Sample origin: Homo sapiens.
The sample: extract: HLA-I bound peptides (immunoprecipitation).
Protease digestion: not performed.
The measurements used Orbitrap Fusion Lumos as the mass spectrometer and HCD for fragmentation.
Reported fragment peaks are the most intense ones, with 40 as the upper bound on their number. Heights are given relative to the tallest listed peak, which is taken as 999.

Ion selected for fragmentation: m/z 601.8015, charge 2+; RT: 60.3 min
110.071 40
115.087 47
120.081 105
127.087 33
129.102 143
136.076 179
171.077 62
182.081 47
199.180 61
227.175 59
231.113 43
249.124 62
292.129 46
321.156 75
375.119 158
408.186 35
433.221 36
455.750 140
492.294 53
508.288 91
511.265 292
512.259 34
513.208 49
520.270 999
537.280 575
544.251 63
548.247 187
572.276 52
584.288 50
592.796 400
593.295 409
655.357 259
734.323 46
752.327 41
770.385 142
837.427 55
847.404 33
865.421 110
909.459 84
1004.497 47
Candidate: EFRDFGLRY, probability 99%
PTMs: none
Mass error: +0.4 ppm
Explained intensity: 59%
Backbone bonds with an ion: 6 of 8
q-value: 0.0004
Residues whose order the peaks leave open: F2-R3, G6-L7
Assigned peaks:
- imm(F), 120.081
- imm(Y), 136.076
- y1, 182.081
- a2, 249.124
- y2-NH3, 321.156
- b3, 433.221
- y4, 508.288
- b8++, 511.265
- y8++, 537.280
- b4, 548.247
- precursor-H2O++, 592.796
- precursor-NH3++, 593.295
- y5, 655.357
- b6-H2O, 734.323
- y6, 770.385
- a7, 837.427
- b7-H2O, 847.404
- b7, 865.421
- y7-NH3, 909.459
- b8-NH3, 1004.497